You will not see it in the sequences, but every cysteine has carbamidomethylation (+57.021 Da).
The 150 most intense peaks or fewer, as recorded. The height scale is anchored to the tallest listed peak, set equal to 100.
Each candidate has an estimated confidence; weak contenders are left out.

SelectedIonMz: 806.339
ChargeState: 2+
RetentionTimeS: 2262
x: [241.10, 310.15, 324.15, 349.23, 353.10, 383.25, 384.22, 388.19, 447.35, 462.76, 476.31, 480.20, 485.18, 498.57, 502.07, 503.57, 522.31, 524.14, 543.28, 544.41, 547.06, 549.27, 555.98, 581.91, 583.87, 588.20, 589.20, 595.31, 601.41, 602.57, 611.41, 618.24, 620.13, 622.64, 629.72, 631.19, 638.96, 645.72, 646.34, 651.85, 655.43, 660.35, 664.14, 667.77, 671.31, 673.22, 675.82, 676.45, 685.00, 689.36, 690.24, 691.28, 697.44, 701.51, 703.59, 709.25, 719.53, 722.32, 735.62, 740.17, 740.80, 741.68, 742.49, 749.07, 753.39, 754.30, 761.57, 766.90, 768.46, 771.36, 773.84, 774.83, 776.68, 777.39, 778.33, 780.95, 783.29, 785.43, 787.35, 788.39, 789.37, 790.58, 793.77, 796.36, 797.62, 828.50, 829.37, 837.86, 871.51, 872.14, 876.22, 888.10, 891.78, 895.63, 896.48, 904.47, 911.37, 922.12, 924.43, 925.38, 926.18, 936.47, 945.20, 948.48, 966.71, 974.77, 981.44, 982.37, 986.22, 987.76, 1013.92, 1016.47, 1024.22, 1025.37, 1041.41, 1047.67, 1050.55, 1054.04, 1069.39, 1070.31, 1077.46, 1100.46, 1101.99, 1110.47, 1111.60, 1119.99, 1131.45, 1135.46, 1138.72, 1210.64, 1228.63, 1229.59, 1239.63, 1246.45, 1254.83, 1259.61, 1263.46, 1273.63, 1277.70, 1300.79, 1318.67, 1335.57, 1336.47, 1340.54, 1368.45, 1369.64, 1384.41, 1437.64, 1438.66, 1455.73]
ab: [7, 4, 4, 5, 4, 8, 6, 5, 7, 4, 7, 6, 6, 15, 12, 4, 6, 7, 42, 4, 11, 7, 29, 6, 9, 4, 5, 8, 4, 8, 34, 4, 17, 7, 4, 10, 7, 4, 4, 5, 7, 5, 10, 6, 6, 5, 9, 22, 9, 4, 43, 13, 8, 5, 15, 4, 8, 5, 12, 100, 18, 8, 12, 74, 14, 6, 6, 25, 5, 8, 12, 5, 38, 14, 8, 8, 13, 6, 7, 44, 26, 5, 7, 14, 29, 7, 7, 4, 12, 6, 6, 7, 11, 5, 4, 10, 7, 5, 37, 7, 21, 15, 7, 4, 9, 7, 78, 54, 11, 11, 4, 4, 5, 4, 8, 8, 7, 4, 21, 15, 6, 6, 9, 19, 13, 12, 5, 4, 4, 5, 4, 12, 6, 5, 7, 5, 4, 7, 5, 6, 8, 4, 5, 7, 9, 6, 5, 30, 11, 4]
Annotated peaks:
ion	m/z
y3	383.25
y4	543.28
y5	690.24
y7	924.43
y8	981.44
y9	1110.47
y9++	555.98
y11	1368.45
y11++	685.00
y12++	749.07
b4	502.07
b5	631.19
b7	785.43
b9	1069.39
b10	1229.59
b12	1437.64
y10-H2O++	611.41
b4-NH3	485.18
a9	1041.41
p-H2O++	797.62
y4 iso1	544.41
y5 iso1	691.28
y7 iso1	925.38
y8 iso1	982.37
b9 iso1	1070.31
y9 iso1	1111.60
y11 iso1	1369.64
b12 iso1	1438.66
Candidate: DQEEEGPHFCAHR
Probability correct: 99%
Formula: C66H94N22O24S; Theoretical neutral mass: 1610.6532 Da; Backbone bonds with an ion: 10 of 12; Source protein: Galectin-3-binding protein (CANT1, A0A8C0RWJ2); Protein positions: 540-552; Organism: Canis lupus; Residues the ladder does not order: A11-H12

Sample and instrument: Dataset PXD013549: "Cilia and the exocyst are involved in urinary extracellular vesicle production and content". Source organism: Canis lupus familiaris. Sample details: strain: MDCK; material: extracellular vesicles from conditioned medium; medium: MEM with 5% exosome-depleted FBS; extract: ultracentrifugation pellet, tryptic digest. Proteins were digested with trypsin. Acquisition instrument: LTQ Orbitrap Elite. Fragment m/z values are accurate only to about 0.5.